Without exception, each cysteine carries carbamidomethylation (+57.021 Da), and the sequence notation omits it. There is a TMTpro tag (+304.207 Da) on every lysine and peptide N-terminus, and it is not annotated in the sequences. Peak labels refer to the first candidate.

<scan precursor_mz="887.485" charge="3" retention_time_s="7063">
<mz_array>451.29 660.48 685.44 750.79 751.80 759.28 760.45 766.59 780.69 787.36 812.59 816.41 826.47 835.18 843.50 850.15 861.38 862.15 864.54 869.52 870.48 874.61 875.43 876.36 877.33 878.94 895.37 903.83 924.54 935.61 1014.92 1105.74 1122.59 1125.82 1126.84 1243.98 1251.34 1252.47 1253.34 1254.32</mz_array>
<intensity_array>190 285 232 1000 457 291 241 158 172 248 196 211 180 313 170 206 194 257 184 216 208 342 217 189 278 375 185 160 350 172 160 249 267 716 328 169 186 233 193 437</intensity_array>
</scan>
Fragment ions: [(787.36, "y7"), (924.54, "y8"), (780.69, "y14(2+)"), (816.41, "y15(2+)"), (660.48, "b3"), (874.61, "b5"), (1243.98, "b21(2+)"), (875.43, "b5 isotope")]
Rank 1: LLEVN[Deamidated]GVALQGAEHHEAVEALR
Conf.: toss-up, 50%
Not ruled out: LLEVNGVALQ[Deamidated]GAEHHEAVEALR, long shot, 5%; none of these, toss-up, 45%
The peaks do not settle the modification site.
Neutral mass: 2659.433 Da

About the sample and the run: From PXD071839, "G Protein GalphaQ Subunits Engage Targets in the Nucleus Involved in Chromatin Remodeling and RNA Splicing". Source organism: Homo sapiens. Conditions of this sample: strain: HEK293A; material: cells; extract: streptavidin pulldown of biotinylated proteins; multiplexed conditions: Galphaq(Q209L)-TurboID, Galphaq(wild type)-TurboID, TurboID-CaaX control. The peptides come from proteins digested with trypsin. Peptides were fragmented with CID and the spectra were recorded on Orbitrap Fusion. Fragments were measured at unit resolution, so match them within 0.5 m/z.